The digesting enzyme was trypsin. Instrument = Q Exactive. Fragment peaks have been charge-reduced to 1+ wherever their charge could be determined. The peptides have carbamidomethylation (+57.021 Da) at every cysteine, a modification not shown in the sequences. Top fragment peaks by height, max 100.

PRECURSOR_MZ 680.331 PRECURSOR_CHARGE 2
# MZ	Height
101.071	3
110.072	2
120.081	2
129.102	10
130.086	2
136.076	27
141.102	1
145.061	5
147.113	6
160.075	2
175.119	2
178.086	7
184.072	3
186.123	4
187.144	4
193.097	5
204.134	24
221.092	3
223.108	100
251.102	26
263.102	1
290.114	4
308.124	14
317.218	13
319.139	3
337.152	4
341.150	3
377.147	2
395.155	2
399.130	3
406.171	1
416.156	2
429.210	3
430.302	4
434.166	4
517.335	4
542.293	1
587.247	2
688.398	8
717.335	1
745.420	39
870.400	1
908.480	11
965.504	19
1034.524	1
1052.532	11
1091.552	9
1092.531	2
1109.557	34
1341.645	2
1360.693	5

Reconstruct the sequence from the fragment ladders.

The precursor is at m/z 680.331, its charge is 2+, and its neutral mass is 1358.647 Da.

Start at 19.018 (water plus a proton) and follow the y series from the C-terminus:
y1 147.113: +128.095 = K
y2 204.134: +57.021 = G
y3 317.218: +113.084 = L/I
y4 430.302: +113.084 = L/I
y5 517.335: +87.033 = S
y7 688.398: +171.063 = a gap (could be G + N, in either order)
y8 745.420: +57.022 = G
y9 908.480: +163.060 = Y
y10 965.504: +57.024 = G
y11 1052.532: +87.028 = S
y12 1109.557: +57.025 = G
Subtracting the last y ion from MH+: 250.10 = a gap (could be S + Y, in either order)

We read the b series from the N-terminus, starting from a proton (1.007):
b2 251.102: +250.095 = a gap (could be S + Y, in either order)
b3 308.124: +57.022 = G
b4 395.155: +87.031 = S

The steps fix [250.095]GSGYG[171.063]SLLGK, where a mass stands for residues that they leave open. I and L are not distinguished.

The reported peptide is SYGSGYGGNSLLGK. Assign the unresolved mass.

Gap 250.095 -> SY (250.095)
Gap 171.063 -> GN (171.064)
Whole peptide: calculated 1358.647 Da, measured 1358.647.

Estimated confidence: firm, 99%
Peak annotations: 147.11 y1 | 204.13 y2 | 317.22 y3 | 430.30 y4 | 517.34 y5 | 688.40 y7 | 745.42 y8 | 908.48 y9 | 965.50 y10 | 1052.53 y11 | 1109.56 y12 | 251.10 b2 | 308.12 b3 | 395.16 b4 | 129.10 y1-H2O | 130.09 y1-NH3 | 186.12 y2-H2O | 1034.52 y11-H2O | 1091.55 y12-H2O | 1092.53 y12-NH3 | 290.11 b3-H2O | 377.15 b4-H2O | 434.17 b5-H2O | 223.11 a2 | 145.06 int. GS | 193.10 int. YG-CO | 221.09 int. YG | 136.08 immonium Y